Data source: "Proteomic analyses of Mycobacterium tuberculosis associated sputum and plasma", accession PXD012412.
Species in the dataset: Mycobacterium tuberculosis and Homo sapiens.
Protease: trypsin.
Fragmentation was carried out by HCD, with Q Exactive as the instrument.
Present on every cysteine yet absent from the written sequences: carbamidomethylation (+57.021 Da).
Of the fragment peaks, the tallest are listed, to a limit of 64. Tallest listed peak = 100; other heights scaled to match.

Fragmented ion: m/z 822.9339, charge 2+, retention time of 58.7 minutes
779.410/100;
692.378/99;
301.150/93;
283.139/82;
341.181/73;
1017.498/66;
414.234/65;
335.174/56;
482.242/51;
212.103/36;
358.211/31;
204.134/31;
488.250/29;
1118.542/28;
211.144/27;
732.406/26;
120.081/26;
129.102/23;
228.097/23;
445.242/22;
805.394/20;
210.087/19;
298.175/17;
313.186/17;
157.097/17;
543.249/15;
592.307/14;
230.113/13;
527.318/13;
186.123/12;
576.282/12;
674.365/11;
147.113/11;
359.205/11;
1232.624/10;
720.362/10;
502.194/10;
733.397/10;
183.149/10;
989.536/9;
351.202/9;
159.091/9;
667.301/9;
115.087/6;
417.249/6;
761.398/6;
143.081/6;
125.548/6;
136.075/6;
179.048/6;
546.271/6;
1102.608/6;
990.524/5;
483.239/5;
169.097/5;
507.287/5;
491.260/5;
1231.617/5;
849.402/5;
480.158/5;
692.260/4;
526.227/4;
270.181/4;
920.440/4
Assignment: [+43.0058]-VSALLTPAEQTGTWK
ID confidence: 90%
Could also be: -
Modifications: carbamylation on the N-terminus; Molecular formula: C73H117N19O24; Protein match: Apolipoprotein B-100 (APOB, P04114); Protein positions: 1968-1982
Interpreted peaks:
115.09  a1
129.10  y1-H2O
143.08  b1
147.11  y1
159.09  immonium W
212.10  b2-H2O
230.11  b2
283.14  b3-H2O
301.15  b3
414.23  b4
491.26  y4
527.32  b5
592.31  y5
720.36  y6
849.40  y7
920.44  y8
1017.50  y9
1118.54  y10
1231.62  y11